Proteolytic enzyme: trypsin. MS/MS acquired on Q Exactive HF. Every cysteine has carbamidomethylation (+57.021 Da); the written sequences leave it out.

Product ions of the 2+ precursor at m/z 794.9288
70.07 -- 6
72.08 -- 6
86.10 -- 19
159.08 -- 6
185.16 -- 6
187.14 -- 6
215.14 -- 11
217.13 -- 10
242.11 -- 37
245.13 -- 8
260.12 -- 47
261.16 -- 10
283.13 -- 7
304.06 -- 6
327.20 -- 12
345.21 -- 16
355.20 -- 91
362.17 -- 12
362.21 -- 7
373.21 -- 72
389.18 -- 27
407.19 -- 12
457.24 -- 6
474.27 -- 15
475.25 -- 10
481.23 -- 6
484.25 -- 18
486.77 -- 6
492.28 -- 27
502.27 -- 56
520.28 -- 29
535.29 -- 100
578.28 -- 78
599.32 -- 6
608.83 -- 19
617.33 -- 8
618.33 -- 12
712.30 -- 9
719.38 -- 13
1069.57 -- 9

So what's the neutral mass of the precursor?
1587.843 Da, i.e. (m/z − 1.00728) × 2.

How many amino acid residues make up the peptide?
15 residues in total.

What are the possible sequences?
SATIFPPGVTPFAQR
Est. probability: 0.99

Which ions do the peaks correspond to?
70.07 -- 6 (imm P)
72.08 -- 6 (imm V)
86.10 -- 19 (imm L/I)
159.08 -- 6 (b2)
185.16 -- 6 (?)
187.14 -- 6 (int. TI-CO)
215.14 -- 11 (int. TI)
217.13 -- 10 (int. FP-CO)
242.11 -- 37 (b3-H2O)
245.13 -- 8 (int. FP)
260.12 -- 47 (b3)
261.16 -- 10 (int. IF)
283.13 -- 7 (?)
304.06 -- 6 (?)
327.20 -- 12 (?)
345.21 -- 16 (a4)
355.20 -- 91 (b4-H2O)
362.17 -- 12 (?)
362.21 -- 7 (int. TIF)
373.21 -- 72 (b4)
389.18 -- 27 (?)
407.19 -- 12 (?)
457.24 -- 6 (?)
474.27 -- 15 (?)
475.25 -- 10 (?)
481.23 -- 6 (?)
484.25 -- 18 (?)
486.77 -- 6 (y9++)
492.28 -- 27 (a5)
502.27 -- 56 (b5-H2O)
520.28 -- 29 (b5)
535.29 -- 100 (y10++)
578.28 -- 78 (?)
599.32 -- 6 (b6-H2O)
608.83 -- 19 (y11++)
617.33 -- 8 (b6)
618.33 -- 12 (y5)
712.30 -- 9 (?)
719.38 -- 13 (y6)
1069.57 -- 9 (y10)

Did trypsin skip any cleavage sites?
Missed sites: 0.

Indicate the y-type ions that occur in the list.
y5, y6, y9, y10 and y11.

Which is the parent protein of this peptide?
Phosphomannomutase (CNAG_05351, J9VWB9), residues 8 to 22.